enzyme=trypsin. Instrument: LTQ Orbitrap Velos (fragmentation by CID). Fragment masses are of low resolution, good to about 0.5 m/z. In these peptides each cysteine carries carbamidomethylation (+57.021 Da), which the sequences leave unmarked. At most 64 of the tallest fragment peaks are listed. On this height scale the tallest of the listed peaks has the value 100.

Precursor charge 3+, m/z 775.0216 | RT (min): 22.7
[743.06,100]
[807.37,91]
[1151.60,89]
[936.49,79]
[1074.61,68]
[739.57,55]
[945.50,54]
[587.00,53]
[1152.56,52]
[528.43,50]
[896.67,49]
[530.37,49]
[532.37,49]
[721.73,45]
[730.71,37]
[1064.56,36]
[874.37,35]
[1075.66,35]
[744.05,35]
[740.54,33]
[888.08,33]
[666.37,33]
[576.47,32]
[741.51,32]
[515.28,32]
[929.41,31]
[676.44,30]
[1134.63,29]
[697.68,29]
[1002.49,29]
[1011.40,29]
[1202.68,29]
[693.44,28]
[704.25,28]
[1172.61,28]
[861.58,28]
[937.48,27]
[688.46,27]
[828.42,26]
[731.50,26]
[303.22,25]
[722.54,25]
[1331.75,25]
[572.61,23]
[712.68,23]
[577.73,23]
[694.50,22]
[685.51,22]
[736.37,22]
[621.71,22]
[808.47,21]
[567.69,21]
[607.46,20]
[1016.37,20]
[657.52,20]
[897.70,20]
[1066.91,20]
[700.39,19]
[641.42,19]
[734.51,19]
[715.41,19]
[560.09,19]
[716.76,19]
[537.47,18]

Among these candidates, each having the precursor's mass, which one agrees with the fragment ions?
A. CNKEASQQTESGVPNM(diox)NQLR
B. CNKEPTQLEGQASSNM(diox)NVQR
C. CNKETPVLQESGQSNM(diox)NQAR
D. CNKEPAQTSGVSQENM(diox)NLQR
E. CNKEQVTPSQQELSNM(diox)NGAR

(D)

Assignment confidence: 90%
Identified fragments: 303.22 -> y2 | 515.28 -> b4-NH3 | 528.43 -> b10-H2O²⁺ | 530.37 -> y4 | 532.37 -> b4 | 537.47 -> b10²⁺ | 576.47 -> y9²⁺ | 587.00 -> b11²⁺ | 685.51 -> b13-H2O²⁺ | 693.44 -> y5 | 700.39 -> b6 | 721.73 -> y19³⁺ | 807.37 -> y6 | 808.47 -> y6+i | 828.42 -> b7 | 896.67 -> y16²⁺ | 929.41 -> b8 | 936.49 -> y7 | 937.48 -> y7+i | 945.50 -> b17-H2O²⁺ | 1011.40 -> b18²⁺ | 1064.56 -> y8 | 1134.63 -> y9-NH3 | 1151.60 -> y9 | 1152.56 -> y9+i | 1172.61 -> b11